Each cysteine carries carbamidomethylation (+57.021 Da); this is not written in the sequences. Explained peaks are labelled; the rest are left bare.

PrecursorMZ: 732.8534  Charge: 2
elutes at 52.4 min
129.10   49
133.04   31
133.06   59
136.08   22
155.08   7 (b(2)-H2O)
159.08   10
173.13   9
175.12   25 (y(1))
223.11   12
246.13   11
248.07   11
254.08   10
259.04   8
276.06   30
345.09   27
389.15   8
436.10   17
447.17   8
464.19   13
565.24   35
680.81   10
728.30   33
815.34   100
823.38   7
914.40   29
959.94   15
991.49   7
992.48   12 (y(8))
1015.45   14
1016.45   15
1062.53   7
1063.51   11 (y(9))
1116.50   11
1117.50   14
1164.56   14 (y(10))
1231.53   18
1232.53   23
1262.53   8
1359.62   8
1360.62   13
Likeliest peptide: ATQTADDTLQ[+0.9840]MIR
How sure: fair, 65%
Runners-up: -

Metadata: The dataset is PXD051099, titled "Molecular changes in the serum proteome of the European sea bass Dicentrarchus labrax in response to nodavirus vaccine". In terms of species, the sample is from Dicentrarchus labrax. The sample: material: blood serum. For digestion, trypsin was used. Instrument | Orbitrap Exploris 480.